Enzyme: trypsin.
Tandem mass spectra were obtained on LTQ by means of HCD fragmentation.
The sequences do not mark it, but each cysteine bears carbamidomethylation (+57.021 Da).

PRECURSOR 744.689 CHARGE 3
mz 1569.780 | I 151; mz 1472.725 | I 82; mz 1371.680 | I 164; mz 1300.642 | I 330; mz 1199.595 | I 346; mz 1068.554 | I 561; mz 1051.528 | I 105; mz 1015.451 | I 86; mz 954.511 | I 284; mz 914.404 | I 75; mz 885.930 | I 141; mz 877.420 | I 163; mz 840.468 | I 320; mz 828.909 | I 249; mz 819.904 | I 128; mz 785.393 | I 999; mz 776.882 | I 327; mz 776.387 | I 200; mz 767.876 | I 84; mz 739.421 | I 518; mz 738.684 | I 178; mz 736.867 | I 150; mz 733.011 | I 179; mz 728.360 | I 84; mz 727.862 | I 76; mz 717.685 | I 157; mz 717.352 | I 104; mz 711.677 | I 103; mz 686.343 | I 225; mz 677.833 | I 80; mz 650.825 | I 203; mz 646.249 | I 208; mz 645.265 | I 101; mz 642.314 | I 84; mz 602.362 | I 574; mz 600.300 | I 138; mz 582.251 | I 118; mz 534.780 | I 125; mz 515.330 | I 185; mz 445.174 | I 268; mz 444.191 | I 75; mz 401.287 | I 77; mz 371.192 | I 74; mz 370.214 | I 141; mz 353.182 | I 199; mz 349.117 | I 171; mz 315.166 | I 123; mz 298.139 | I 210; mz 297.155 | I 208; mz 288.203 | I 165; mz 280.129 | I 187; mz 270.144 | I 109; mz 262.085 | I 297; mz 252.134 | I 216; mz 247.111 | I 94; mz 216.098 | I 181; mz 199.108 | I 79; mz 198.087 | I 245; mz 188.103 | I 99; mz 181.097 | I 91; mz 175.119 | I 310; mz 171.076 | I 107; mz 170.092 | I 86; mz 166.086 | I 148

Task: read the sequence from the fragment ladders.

Precursor m/z 744.689, charge 3+, neutral mass 2231.045 Da.

y series, read from the C-terminus, beginning at water plus a proton (19.018):
y1 175.119: +156.101 = R
y2 288.203: +113.084 = L/I
y3 401.287: +113.084 = L/I
y4 515.330: +114.043 = N
y5 602.362: +87.032 = S
y6 739.421: +137.059 = H
y7 840.468: +101.047 = T
y8 954.511: +114.043 = N
y9 1068.554: +114.043 = N
y10 1199.595: +131.041 = M
y11 1300.642: +101.047 = T
y12 1371.680: +71.038 = A
y13 1472.725: +101.045 = T
y14 1569.780: +97.055 = P
Final y -> MH+: 662.27 = a gap (residues unknown)

b series, N-terminal end first, starting from the mass of a proton (1.007):
b2 216.098: +215.091 = a gap that may be N + T, or Q + S (this step gives no order)
b3 315.166: +99.068 = V

From b 315.166, y 1569.780 and the neutral mass: 348.11 = a gap (residues unknown)

From these steps alone: {215.091}V{348.11}PTATMNNTHSNLLR. I and L are not distinguished.

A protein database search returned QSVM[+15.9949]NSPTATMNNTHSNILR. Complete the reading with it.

- QS: calculated 215.091, observed 215.091
- M[+15.9949]NS: calculated 348.110, observed 348.11
Peptide mass: 2231.042 Da (calculated).

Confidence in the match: near certain
Explained peaks: y1 175.119 | y2 288.203 | y3 401.287 | y4 515.330 | y5 602.362 | y6 739.421 | y6^2+ 370.214 | y7 840.468 | y8 954.511 | y9 1068.554 | y9^2+ 534.780 | y10 1199.595 | y10^2+ 600.300 | y11 1300.642 | y11^2+ 650.825 | y12 1371.680 | y12^2+ 686.343 | y13 1472.725 | y13^2+ 736.867 | y14 1569.780 | y14^2+ 785.393 | y15^2+ 828.909 | y16^2+ 885.930 | b2 216.098 | b3 315.166 | y9-NH3 1051.528 | y11-NH3^2+ 642.314 | y12-NH3^2+ 677.833 | y13-H2O^2+ 727.862 | y13-NH3^2+ 728.360 | y14-H2O^2+ 776.387 | y14-NH3^2+ 776.882 | y15-H2O^2+ 819.904 | y16-NH3^2+ 877.420 | b2-H2O 198.087 | b3-H2O 297.155 | b3-NH3 298.139 | b4-H2O 444.191 | b4-NH3 445.174 | b6-H2O 645.265 | b6-NH3 646.249 | b9-H2O 914.404 | b10-H2O 1015.451 | a2 188.103 | precursor-H2O^3+ 738.684 | int. PT-H2O 181.097 | int. PT 199.108 | int. VM[+15.9949] 247.111 | int. PTA-H2O 252.134 | int. M[+15.9949]N 262.085 | int. PTA 270.144 | int. M[+15.9949]NS 349.117 | int. PTAT 371.192